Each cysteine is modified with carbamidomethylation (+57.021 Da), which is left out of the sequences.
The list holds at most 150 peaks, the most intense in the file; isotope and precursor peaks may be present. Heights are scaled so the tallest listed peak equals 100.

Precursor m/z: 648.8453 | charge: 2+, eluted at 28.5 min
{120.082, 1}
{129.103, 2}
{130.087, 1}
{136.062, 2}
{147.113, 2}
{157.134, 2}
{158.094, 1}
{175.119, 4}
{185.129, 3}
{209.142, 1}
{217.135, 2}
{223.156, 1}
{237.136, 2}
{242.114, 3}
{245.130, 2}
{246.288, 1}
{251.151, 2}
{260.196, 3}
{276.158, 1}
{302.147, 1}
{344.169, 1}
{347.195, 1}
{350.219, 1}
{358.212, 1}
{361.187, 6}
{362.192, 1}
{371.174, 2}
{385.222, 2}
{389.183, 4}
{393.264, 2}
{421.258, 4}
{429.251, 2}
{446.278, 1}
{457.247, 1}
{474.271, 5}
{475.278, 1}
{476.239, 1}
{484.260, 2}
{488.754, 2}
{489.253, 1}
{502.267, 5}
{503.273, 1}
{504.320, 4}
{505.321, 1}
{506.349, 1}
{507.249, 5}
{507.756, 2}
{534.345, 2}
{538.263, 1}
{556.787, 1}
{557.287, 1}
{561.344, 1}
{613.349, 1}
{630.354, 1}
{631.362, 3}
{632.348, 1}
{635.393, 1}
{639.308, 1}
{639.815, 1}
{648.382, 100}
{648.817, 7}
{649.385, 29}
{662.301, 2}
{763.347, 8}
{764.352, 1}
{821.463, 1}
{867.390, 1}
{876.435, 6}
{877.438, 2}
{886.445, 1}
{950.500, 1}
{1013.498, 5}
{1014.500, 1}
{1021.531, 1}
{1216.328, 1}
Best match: ALVHITGEEAEK - secure, 99%
Modified residues: none; Elemental formula: C56H93N15O20; Calculated mass: 1295.6721 Da; Explained intensity: 24%; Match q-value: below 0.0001; Taxon: Brucella abortus; Measured neutral mass: 1295.676 Da
Explained peaks:
- y1-H2O, 129.103
- y1-NH3, 130.087
- y1, 147.113
- a2, 157.134
- b2, 185.129
- VH-CO internal, 209.142
- HI-CO internal, 223.156
- VH internal, 237.136
- HI internal, 251.151
- y2, 276.158
- y3, 347.195
- LVH internal, 350.219
- a4, 393.264
- b4, 421.258
- y4, 476.239
- b10-H2O 2+, 502.267
- a5, 506.349
- y9 2+, 507.249
- b5, 534.345
- y10 2+, 556.787
- y10 2+ iso1, 557.287
- b6, 635.393
- y6, 662.301
- y7, 763.347
- y7 iso1, 764.352
- b8, 821.463
- y8, 876.435
- y8 iso1, 877.438
- b9, 950.500
- y9, 1013.498
- y9 iso1, 1014.500
- b10, 1021.531

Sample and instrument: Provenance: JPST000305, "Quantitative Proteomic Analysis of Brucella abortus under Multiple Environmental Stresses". The sample was sourced from Brucella abortus. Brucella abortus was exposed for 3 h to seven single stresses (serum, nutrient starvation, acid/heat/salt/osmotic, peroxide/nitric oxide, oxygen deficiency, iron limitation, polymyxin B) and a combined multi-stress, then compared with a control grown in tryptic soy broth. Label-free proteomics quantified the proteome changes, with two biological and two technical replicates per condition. Conditions of this sample: strain: 104-M; material: cells. The sample was digested using trypsin. The measurements were made on Q Exactive.